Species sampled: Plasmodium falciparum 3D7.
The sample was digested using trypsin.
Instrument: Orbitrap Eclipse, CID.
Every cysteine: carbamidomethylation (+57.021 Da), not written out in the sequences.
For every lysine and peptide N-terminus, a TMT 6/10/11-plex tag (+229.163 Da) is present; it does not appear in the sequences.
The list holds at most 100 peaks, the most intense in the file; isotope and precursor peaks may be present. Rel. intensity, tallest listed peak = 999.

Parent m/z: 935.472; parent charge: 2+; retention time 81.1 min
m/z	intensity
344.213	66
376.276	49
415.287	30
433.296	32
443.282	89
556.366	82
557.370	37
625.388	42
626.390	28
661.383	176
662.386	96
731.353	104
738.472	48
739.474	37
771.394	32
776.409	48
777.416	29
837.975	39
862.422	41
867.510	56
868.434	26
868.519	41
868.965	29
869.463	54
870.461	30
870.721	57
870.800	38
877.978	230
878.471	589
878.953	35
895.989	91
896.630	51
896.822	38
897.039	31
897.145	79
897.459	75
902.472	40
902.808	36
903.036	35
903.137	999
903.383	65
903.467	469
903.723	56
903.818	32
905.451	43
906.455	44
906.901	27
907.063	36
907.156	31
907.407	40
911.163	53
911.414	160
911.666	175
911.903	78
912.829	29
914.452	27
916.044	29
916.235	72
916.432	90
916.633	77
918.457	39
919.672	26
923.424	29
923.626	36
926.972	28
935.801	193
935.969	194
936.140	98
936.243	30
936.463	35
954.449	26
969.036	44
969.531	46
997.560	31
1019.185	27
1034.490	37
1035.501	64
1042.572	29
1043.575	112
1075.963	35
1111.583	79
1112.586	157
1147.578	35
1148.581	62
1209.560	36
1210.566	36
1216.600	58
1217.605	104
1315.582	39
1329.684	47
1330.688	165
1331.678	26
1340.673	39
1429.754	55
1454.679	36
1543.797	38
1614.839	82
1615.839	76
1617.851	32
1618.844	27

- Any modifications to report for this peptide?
  Yes, as follows: phosphorylation on S4.

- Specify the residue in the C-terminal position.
  Lysine, written K.

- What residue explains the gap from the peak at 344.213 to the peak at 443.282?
  The gap equals 99.069 and corresponds to valine (V), which has a residue mass of 99.068.

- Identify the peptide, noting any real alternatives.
  NVIS[Phospho]IEEDNNGK
Est. probability: 99%
Other contenders: none close

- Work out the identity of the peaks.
  661.383 y(4) | 662.386 y(4) 13C | 443.282 b(2) | 556.366 b(3) | 1111.583 b(8)-H3PO4 | 344.213 b(1) | 1216.600 y(9)-H3PO4 | 867.510 b(6)-H3PO4 | 376.276 y(1) | 738.472 b(5)-H3PO4 | 776.409 y(5) | 1329.684 y(10)-H3PO4 | 906.455 y(6) 13C | 905.451 y(6) | 625.388 b(4)-H3PO4 | 868.519 b(6)-H3PO4 13C | 1034.490 y(7) | 739.474 b(5)-H3PO4 13C | 557.370 b(3) 13C | 1210.566 b(8) 13C | 1209.560 b(8) | 1147.578 y(8) | 433.296 y(2) | 415.287 a(2) | 777.416 y(5) 13C | 626.390 b(4)-H3PO4 13C